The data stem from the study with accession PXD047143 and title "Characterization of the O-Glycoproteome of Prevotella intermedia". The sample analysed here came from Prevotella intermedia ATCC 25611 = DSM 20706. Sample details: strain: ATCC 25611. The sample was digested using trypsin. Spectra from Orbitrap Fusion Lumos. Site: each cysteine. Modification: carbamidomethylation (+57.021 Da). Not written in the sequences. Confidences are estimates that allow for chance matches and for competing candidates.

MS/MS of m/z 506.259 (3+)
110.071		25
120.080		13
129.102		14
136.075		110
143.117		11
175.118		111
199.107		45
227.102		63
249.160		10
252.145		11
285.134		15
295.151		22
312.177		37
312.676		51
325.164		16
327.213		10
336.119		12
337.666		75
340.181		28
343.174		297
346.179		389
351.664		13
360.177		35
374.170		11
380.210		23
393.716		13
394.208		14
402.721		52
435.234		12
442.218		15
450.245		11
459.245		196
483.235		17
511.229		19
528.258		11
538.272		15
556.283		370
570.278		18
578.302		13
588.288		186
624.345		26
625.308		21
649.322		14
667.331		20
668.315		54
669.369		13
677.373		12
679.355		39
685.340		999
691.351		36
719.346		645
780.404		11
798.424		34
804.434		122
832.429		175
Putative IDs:
- GLRNDYLPEFHR [very strong]
Modified residues: none
Chemical formula: C68H101N21O19
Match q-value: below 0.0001
Measured neutral mass: 1515.755 Da
Annotation: {"imm H": 110.071, "imm F": 120.080, "imm Y": 136.075, "a2": 143.117, "y1": 175.118, "internal PE-CO": 199.107, "internal PE": 227.102, "internal FH": 285.134, "y2-NH3": 295.151, "y2": 312.177, "b3": 327.213, "y5^2": 343.174, "b6-NH3^2": 351.664, "b6^2": 360.177, "internal PEF": 374.170, "y3-NH3": 442.218, "y3": 459.245, "internal PEFH": 511.229, "b5-H2O": 538.272, "b5": 556.283, "y4-H2O": 570.278, "y4": 588.288, "y5-H2O": 667.331, "y5-NH3": 668.315, "y5": 685.340, "a6": 691.351, "b6": 719.346, "y6": 798.424, "a7": 804.434, "b7": 832.429}